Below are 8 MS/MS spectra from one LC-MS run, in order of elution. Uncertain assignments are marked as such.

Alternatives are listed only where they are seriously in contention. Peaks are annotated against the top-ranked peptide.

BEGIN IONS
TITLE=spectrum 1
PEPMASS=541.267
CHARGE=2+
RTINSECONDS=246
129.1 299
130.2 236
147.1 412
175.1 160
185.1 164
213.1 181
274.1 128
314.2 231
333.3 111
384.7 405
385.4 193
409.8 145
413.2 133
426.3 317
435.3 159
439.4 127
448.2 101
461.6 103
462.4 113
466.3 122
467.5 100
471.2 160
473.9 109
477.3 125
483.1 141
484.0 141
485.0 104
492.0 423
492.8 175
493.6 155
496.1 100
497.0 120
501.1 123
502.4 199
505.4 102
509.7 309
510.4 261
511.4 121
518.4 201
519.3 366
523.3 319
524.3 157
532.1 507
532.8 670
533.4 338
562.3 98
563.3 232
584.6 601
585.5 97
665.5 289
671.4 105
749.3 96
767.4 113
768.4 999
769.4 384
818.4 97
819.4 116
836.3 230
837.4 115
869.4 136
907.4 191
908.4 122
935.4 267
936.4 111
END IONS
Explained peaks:
147.1 y1
333.3 y3
519.3 y5
477.3 y8^2
448.2 b3
563.3 b4
749.3 b6
836.3 b7
935.4 b8
129.1 y1-18
274.1 b2-18
818.4 b7-18
819.4 b7-17
907.4 a8
532.1 precursor-18^2
837.4 b7+i
936.4 b8+i
Top hit: QYRN[Deamidated]GESVK (prob. 0.98)
PTMs: deamidation on N4
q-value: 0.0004

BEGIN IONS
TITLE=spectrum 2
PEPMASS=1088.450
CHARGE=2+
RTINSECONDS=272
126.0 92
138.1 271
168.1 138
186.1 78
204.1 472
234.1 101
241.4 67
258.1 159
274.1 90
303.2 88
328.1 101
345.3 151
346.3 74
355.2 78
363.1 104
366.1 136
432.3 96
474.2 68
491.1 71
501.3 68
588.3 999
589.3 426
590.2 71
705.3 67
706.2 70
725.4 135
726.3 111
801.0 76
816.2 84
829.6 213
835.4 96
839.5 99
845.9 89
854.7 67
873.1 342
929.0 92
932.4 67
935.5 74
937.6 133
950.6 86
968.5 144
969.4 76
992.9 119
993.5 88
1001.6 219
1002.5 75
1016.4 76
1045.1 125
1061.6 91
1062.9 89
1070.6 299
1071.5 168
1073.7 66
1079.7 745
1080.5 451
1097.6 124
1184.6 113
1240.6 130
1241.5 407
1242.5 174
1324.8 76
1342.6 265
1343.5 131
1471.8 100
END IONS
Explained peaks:
234.1 y2
363.1 y3
588.3 y5
725.4 y6
839.5 y7
968.5 y8
1097.6 y9
1184.6 y10
1241.5 y11
1342.6 y12
1471.8 y13
801.0 y14^2
829.6 y15^2
873.1 y16^2
937.6 y17^2
1001.6 y18^2
1045.1 y19^2
303.2 b3
432.3 b4
705.3 b7
935.5 b9
345.3 y3-18
474.2 y4-17
501.3 b5-18
816.2 b8-18
1079.7 precursor-18^2
589.3 y5+i
969.4 y8+i
1242.5 y11+i
1343.5 y12+i
Top hit: SSQESGEETGSQ[Deamidated]ENHPQESK (prob. 0.85) or SSQESGEETGSQEN[Deamidated]HPQESK (prob. 0.10)
Localization is not certain.
PTMs: deamidation on Q12
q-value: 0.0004

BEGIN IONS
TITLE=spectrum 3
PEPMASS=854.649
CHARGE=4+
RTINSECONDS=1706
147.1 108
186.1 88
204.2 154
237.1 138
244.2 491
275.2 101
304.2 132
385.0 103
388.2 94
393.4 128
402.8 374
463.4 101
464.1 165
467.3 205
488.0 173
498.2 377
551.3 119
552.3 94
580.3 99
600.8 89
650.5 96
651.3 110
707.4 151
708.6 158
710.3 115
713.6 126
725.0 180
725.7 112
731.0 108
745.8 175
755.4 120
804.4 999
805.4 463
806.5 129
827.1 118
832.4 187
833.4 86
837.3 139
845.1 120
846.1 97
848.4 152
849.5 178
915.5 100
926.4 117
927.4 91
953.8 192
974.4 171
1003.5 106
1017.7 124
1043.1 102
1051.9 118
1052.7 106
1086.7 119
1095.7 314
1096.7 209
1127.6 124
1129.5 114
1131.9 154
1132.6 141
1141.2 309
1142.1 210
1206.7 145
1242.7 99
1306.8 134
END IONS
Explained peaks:
275.2 y5^2
650.5 y6
707.4 y7
804.4 y8
402.8 y8^2
1003.5 y10
926.4 b9
974.4 b19^2
1017.7 b20^2
1141.2 b22^2
1206.7 b23^2
244.2 y2-18
915.5 y9-17
1051.9 b31^3 or b21-18^2
805.4 y8+i
Top hit: AALHPSHPDPVTVTGHVTESSC[Carbamidomethyl]MAQPGTDATSR as its M+1 isotope (prob. 0.85) or anything else (prob. 0.15)
PTMs: carbamidomethylation on C22

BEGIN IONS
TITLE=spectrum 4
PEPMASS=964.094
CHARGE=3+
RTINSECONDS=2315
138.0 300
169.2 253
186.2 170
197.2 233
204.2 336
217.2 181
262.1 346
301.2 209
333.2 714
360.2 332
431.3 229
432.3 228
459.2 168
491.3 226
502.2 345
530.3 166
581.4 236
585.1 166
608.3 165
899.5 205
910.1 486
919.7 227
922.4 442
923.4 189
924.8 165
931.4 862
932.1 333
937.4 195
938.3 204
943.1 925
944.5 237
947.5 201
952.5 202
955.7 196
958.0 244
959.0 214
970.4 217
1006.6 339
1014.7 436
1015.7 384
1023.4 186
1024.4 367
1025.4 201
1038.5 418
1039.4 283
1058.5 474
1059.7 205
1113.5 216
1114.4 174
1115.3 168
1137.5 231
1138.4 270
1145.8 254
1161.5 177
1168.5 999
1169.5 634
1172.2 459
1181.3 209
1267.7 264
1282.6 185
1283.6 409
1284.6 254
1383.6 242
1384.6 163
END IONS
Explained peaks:
333.2 y3
491.3 y5
1024.4 y10
1161.5 y11
581.4 y11^2
919.7 y18^2
1038.5 y20^2
1145.8 y22^2
1181.3 y23^2
931.4 y27^3
197.2 b2
459.2 b4
530.3 b5
952.5 b9
169.2 a2
431.3 a4
1025.4 y10+i
Top hit: VPFDAATLHTSTAM[Oxidation]AAQHGMDDDGTGQ[Deamidated]K (prob. 0.85) or anything else (prob. 0.15)
PTMs: oxidation on M14 and deamidation on Q27
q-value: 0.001

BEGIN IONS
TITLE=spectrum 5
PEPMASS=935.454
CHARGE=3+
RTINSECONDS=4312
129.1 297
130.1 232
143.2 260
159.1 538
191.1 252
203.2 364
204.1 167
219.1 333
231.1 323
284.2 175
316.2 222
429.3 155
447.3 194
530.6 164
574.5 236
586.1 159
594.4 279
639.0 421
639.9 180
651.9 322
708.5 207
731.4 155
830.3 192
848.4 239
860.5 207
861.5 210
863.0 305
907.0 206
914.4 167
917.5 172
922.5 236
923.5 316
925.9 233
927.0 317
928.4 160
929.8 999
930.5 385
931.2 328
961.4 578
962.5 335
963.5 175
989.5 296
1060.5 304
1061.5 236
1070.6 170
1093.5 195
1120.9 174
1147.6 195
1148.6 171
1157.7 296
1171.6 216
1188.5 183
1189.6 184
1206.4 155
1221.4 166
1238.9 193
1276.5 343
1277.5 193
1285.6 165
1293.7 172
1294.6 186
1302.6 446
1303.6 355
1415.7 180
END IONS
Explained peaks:
1093.5 y9
1294.6 y11
848.4 y14^2
914.4 y15^2
731.4 b6
1157.7 y19-18^2
860.5 b7-18
Top hit: LQMVC[Carbamidomethyl]VFVMNRMNSQNSGFTQRR as its M+1 isotope (prob. 0.15) or AWSLQC[Carbamidomethyl]TAFVLFC[Carbamidomethyl]AWC[Carbamidomethyl]ALNSAKAK as its M+1 isotope (prob. 0.10) or anything else (prob. 0.75)
Another sequence also explains some of the peaks.

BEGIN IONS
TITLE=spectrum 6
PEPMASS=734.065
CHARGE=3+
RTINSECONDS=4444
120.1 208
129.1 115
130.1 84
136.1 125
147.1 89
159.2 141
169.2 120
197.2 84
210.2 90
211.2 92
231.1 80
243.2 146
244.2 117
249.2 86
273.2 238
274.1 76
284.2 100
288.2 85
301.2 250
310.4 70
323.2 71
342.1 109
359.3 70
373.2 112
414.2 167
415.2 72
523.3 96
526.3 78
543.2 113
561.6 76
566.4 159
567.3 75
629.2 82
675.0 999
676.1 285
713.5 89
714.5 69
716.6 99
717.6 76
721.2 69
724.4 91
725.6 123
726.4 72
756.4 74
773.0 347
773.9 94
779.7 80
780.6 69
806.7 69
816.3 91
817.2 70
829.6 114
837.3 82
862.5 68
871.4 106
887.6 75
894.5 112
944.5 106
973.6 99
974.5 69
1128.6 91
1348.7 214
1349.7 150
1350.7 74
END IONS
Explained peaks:
288.2 y2
629.2 y5
894.5 y8
1348.7 y12
675.0 y12^2
724.4 y13^2
773.0 y14^2
829.6 y15^2
301.2 b2
414.2 b3
543.2 b4
284.2 b2-17
526.3 b4-17
273.2 a2
159.2 immonium W
1349.7 y12+i
Top hit: NWIEIPVPEDIGHALVQ[Deamidated]IR (prob. 0.95)
PTMs: deamidation on Q17
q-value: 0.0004

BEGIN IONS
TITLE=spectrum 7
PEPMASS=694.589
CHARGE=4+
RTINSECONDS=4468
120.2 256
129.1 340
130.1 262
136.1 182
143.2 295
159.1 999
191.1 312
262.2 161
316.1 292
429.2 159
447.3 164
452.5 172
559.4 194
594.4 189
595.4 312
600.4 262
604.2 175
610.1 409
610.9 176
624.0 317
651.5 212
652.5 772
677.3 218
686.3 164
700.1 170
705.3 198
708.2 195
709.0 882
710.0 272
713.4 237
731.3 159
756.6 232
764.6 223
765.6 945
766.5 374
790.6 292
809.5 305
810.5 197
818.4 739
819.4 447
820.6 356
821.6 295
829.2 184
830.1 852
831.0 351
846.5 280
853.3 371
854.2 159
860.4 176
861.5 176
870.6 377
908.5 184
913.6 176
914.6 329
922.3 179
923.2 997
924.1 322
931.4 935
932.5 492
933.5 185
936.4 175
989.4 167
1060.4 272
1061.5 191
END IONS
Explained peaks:
262.2 y2
447.3 y4
594.4 y5
731.3 y6
860.4 y7
989.4 y8
1060.4 y9
595.4 y10^2
652.5 y11^2
709.0 y12^2
765.6 y13^2
830.1 y14^2
923.2 y15^2
853.3 y22^3
705.3 b7
818.4 b8
931.4 b9
559.4 b10^2
624.0 b11^2
129.1 y1-18
429.2 y4-18
713.4 y6-18
191.1 a2
677.3 a7
120.2 immonium F
159.1 immonium W
819.4 b8+i
932.5 b9+i
1061.5 y9+i
Top hit: SMGGKEDLIWELLNQ[Deamidated]AQ[Deamidated]EHFGKDK (prob. 0.75) or SMGGKEDLIWELLN[Deamidated]QAQ[Deamidated]EHFGKDK (prob. 0.15)
Localization is not certain.

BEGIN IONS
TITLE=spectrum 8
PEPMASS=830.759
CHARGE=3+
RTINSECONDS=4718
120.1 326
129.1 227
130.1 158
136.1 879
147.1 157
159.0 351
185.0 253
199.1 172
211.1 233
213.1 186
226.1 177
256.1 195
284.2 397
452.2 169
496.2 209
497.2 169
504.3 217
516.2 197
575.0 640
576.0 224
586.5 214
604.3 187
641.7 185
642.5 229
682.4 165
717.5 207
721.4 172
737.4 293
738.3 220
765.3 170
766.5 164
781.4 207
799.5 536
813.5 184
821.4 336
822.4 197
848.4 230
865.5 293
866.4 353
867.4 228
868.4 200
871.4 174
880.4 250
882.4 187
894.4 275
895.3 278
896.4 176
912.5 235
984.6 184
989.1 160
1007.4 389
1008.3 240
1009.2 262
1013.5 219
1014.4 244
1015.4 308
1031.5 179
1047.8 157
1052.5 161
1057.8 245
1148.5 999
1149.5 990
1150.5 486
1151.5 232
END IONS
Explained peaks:
147.1 y1
604.3 y6
717.5 y7
880.4 y8
781.4 b8
129.1 y1-18
213.1 b2-17
894.4 b9-18
912.5 b9 or y16^2
136.1 immonium Y
159.0 immonium W
Top hit: QTGPILGNMWAIDNVYIGPSCLK (prob. 0.90)
PTMs: none
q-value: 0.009

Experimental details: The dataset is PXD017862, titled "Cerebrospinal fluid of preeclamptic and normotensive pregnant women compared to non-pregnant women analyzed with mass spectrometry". Species: Homo sapiens. The sample: material: cerebrospinal fluid; clinical group: non-pregnant. Proteolysis was carried out with trypsin. Spectra from Orbitrap Fusion Lumos, fragmentation method HCD. Fragment m/z values are accurate only to about 0.5.